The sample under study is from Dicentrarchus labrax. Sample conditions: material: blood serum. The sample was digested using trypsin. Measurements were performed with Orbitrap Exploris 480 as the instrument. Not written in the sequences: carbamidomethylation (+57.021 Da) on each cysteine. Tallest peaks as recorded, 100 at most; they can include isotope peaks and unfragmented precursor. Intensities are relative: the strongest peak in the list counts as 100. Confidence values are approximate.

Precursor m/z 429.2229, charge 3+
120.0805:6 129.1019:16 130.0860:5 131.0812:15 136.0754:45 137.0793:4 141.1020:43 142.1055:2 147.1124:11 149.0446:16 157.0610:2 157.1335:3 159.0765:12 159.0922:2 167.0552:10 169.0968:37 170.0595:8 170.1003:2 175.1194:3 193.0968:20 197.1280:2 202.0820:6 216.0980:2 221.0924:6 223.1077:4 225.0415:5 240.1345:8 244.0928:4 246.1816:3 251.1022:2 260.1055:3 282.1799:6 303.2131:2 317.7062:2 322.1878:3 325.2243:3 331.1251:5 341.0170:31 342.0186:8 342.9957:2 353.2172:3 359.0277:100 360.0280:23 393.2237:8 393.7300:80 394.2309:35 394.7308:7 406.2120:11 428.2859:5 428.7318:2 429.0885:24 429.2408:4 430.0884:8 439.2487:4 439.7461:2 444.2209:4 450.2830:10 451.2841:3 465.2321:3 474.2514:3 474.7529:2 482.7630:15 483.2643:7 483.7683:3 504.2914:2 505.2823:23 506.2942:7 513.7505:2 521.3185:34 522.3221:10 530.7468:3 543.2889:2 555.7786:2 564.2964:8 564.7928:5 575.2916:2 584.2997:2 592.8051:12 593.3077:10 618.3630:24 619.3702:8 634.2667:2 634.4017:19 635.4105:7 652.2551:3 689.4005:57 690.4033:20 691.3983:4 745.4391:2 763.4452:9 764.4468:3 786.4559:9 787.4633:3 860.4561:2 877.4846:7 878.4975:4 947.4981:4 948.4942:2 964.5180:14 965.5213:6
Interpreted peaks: imm(Y) = 136.0754, y4 = 521.3185, y5 = 634.4017, y1-18 = 129.1019, y8^2+ = 482.7630, a2 = 131.0812, y8 = 964.5180, b2 = 159.0765, y10^2+ = 592.8051, y1 = 147.1124, y3 = 450.2830, y4 isotope = 522.3221, y10^2+ isotope = 593.3077, y6 = 763.4452, y9^2+ = 564.2964, y7 = 877.4846, y8^2+ isotope = 483.2643, y5 isotope = 635.4105, imm(F) = 120.0805, y8 isotope = 965.5213, y1-17 = 130.0860, SNE internal = 331.1251, y9^2+ isotope = 564.7928, imm(Y) isotope = 137.0793, y8-17 = 947.4981, y7^2+ = 439.2487, y8-17^2+ = 474.2514, y6 isotope = 764.4468, b6 = 652.2551, y8^2+ 2nd isotope = 483.7683, y3 isotope = 451.2841, y9-17^2+ = 555.7786, y8-17 isotope = 948.4942, y5^2+ = 317.7062, y8-17^2+ isotope = 474.7529, y7-17 = 860.4561, y2 = 303.2131, y7^2+ isotope = 439.7461, y6-18 = 745.4391, y4-17 = 504.2914
Top hit: TGYSNELAFRK
Assignment confidence: 99%
Alternatives: none found
Modified residues: none; Formula: C57H88N16O18; Monoisotopic mass: 1284.6463 Da; Explained intensity: 31%; Bond coverage: 10 of 10; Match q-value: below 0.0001; Taxon: Dicentrarchus labrax
Likely interfering peptide: APAIVCVK, 2+, precursor 429.25. Ions: b2 = 169.0968, b3 = 240.1345, y2 = 246.1816, b4 = 353.2172, y3 = 406.2120, y4 = 505.2823, y5 = 618.3630, y6 = 689.4005, y7 = 786.4559